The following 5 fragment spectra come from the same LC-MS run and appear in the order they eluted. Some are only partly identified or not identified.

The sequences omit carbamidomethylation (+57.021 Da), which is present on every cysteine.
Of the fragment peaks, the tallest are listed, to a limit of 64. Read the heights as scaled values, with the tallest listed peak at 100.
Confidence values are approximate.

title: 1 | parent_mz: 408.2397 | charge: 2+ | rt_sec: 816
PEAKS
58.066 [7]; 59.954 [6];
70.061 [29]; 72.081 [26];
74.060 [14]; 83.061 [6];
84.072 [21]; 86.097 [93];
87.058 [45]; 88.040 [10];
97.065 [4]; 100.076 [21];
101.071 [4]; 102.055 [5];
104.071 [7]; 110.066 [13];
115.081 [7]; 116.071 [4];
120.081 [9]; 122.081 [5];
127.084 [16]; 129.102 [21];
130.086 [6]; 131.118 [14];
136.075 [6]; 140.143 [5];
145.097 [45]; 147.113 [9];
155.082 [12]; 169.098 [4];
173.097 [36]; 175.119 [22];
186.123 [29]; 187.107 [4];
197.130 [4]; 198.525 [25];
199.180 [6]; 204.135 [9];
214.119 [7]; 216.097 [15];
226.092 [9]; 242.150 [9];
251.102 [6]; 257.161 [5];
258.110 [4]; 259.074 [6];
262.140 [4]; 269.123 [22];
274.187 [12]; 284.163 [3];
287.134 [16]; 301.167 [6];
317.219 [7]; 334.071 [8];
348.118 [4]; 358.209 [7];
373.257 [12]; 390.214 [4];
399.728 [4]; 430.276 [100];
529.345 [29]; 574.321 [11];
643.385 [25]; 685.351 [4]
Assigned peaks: 175.119 -> y1; 274.187 -> y2; 373.257 -> y3; 430.276 -> y4; 529.345 -> y5; 643.385 -> y6; 287.134 -> b3; 257.161 -> y2-NH3; 155.082 -> b2-H2O; 269.123 -> b3-H2O; 145.097 -> a2; 399.728 -> parent-NH3^2; 72.081 -> V immonium; 74.060 -> T immonium
Proposed peptide: ATNVGVVR, very strong, 99%
Molecular formula: C34H62N12O11
Matched intensity: 36%
Backbone bonds with an ion: 6 of 7
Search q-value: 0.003
Precursor neutral mass: 814.465 Da

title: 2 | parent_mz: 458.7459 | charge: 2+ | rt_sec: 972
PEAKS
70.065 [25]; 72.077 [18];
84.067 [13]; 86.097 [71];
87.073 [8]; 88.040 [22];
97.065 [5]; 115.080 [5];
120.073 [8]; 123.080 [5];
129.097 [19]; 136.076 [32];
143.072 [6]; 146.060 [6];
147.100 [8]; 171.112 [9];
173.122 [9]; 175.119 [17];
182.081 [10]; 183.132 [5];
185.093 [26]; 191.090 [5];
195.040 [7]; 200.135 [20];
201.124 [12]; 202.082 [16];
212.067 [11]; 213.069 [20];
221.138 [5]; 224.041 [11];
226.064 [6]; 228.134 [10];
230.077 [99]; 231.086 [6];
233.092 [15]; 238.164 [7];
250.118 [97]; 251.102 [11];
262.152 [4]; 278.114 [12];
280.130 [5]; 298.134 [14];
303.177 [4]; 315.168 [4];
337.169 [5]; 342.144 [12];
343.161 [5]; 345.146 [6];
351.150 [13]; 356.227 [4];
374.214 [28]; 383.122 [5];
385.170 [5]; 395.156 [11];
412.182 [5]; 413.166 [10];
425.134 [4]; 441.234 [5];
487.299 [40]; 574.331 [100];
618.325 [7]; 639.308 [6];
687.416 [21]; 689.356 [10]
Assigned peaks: 175.119 -> y1; 374.214 -> y3; 487.299 -> y4; 574.331 -> y5; 687.416 -> y6; 230.077 -> b2; 343.161 -> b3; 212.067 -> b2-H2O; 412.182 -> b4-H2O; 413.166 -> b4-NH3; 202.082 -> a2; 315.168 -> a3; 201.124 -> int LS; 86.097 -> L/I immonium; 88.040 -> D immonium
Proposed peptide: NDLSIQAR, strong, 95%
Molecular formula: C37H65N13O14
Matched intensity: 45%
Backbone bonds with an ion: 5 of 7
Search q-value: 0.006
Precursor neutral mass: 915.477 Da

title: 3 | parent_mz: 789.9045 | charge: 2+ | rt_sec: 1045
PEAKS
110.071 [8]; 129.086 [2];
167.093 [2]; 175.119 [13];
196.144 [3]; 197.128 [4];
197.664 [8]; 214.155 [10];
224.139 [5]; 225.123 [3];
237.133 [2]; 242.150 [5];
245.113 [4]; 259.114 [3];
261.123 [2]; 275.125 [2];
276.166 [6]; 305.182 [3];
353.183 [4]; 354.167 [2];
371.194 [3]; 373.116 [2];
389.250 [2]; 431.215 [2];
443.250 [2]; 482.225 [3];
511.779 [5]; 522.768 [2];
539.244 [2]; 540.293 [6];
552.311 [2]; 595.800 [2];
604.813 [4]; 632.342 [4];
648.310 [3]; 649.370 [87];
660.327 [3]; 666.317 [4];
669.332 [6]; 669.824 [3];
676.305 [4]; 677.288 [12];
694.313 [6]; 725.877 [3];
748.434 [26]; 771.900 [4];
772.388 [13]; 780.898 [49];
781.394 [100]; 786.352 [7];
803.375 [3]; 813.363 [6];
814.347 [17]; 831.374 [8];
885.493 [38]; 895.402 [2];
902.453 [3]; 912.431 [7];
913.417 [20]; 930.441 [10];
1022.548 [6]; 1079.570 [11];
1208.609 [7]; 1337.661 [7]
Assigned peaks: 175.119 -> y1; 276.166 -> y2; 389.250 -> y3; 552.311 -> y4; 649.370 -> y5; 748.434 -> y6; 885.493 -> y7; 443.250 -> y7^2; 1022.548 -> y8; 511.779 -> y8^2; 1079.570 -> y9; 540.293 -> y9^2; 1208.609 -> y10; 604.813 -> y10^2; 1337.661 -> y11; 669.332 -> y11^2; 725.877 -> y12^2; 242.150 -> b2; 371.194 -> b3; 694.313 -> b6; 831.374 -> b7; 930.441 -> b8; 632.342 -> y5-NH3; 595.800 -> y10-H2O^2; 660.327 -> y11-H2O^2; 224.139 -> b2-H2O; 225.123 -> b2-NH3; 353.183 -> b3-H2O; 354.167 -> b3-NH3; 482.225 -> b4-H2O; 539.244 -> b5-H2O; 676.305 -> b6-H2O; 677.288 -> b6-NH3; 813.363 -> b7-H2O; 814.347 -> b7-NH3; 912.431 -> b8-H2O; 913.417 -> b8-NH3; 214.155 -> a2; 666.317 -> a6; 803.375 -> a7; 902.453 -> a8; 780.898 -> parent-H2O^2; 781.394 -> parent-NH3^2; 197.128 -> int VP; 237.133 -> int HV; 261.123 -> int PY; 275.125 -> int HH; 431.215 -> int GHHV; 110.071 -> H immonium
Proposed peptide: QLEEGHHVPYITR, very strong, 99%
Molecular formula: C70H107N21O21
Matched intensity: 90%
Backbone bonds with an ion: 12 of 12
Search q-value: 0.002
Precursor neutral mass: 1577.794 Da

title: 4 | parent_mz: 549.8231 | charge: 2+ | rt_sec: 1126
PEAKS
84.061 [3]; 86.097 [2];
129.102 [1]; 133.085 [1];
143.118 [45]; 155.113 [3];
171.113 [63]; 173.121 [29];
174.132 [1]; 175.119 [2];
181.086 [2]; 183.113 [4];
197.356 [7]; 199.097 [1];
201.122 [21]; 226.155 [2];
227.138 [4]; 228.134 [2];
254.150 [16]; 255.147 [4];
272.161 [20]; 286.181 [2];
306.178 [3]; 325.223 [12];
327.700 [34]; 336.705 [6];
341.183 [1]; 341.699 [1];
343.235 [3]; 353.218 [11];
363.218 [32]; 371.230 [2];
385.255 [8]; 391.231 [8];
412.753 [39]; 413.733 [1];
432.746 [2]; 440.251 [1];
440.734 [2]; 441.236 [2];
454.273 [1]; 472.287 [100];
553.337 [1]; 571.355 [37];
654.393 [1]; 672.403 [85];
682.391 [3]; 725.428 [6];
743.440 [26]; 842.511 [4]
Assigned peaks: nothing assigned
Proposed peptide: unknown
Precursor neutral mass: 1097.632 Da

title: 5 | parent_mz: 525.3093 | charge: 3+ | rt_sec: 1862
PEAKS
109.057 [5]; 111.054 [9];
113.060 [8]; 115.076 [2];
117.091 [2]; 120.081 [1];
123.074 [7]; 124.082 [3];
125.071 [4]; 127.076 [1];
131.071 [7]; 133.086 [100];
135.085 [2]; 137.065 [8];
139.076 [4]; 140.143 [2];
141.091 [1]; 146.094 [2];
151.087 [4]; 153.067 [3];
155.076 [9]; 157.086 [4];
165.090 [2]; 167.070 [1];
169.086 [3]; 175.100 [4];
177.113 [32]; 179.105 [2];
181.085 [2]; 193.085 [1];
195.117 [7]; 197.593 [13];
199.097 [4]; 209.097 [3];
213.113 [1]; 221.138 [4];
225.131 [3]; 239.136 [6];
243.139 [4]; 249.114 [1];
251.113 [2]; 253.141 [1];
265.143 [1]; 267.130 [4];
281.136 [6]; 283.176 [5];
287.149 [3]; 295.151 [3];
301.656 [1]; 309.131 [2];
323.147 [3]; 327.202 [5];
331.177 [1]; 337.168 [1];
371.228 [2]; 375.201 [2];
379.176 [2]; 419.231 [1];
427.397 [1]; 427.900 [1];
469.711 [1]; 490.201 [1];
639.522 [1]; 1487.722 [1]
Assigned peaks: nothing assigned
Proposed peptide: unidentified
Precursor neutral mass: 1572.906 Da

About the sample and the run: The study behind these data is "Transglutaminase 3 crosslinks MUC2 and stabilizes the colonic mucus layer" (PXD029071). The specimen is from Mus musculus. The study asks whether transglutaminase 3 (TGM3) cross-links the MUC2 mucin and stabilizes the colonic mucus layer. Colonic mucus from wild-type and Tgm3 knockout mice was separated by composite agarose-PAGE, and MUC2 bands were excised and analysed by LC-MS/MS to characterise the mucin. Experimental condition: strain: C57BL/6N; material: colonic mucus, MUC2 gel band; genotype: wild type. Digestion was done with trypsin. The spectra were recorded on Q Exactive HF.